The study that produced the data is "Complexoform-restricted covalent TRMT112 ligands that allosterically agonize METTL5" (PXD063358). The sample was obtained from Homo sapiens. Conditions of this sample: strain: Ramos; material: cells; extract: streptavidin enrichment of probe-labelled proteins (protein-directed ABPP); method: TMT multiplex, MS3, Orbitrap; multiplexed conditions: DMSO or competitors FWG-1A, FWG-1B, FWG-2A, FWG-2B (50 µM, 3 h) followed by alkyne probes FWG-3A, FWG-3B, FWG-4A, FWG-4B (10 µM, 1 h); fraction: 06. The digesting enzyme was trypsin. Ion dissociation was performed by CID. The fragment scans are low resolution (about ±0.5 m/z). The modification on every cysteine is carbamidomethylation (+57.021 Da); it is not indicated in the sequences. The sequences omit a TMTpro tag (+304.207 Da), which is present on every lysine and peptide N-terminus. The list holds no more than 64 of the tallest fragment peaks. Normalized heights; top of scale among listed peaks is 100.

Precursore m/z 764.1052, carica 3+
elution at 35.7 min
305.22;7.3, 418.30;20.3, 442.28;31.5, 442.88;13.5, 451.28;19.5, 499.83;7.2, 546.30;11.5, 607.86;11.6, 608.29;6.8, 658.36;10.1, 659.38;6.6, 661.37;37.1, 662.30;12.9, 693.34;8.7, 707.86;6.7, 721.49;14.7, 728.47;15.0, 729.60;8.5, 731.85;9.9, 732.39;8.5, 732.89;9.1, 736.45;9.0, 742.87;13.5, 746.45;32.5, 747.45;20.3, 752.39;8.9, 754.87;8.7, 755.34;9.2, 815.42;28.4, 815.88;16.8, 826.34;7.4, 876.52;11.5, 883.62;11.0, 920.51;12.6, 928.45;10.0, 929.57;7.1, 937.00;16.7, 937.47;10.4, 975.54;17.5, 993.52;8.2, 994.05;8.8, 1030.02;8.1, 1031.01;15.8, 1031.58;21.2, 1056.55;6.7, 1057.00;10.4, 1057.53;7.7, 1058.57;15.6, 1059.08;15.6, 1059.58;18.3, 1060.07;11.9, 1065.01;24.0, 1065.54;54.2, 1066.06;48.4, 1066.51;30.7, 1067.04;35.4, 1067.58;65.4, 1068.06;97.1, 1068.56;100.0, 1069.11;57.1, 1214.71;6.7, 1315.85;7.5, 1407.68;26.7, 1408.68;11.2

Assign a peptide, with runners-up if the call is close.
IQDTNVTSEDKK (99%)

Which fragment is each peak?
451.28 -> y1, 883.62 -> y2, 442.28 -> y2^2+, 499.83 -> y3^2+, 1214.71 -> y5, 607.86 -> y5^2+, 1315.85 -> y6, 658.36 -> y6^2+, 707.86 -> y7^2+, 815.42 -> y9^2+, 937.00 -> y11^2+, 418.30 -> b1, 546.30 -> b2, 661.37 -> b3, 876.52 -> b5, 975.54 -> b6, 1407.68 -> b10, 920.51 -> b11^2+, 1058.57 -> b7-18, 1059.58 -> b7-17, 662.30 -> b3 iso1, 1408.68 -> b10 iso1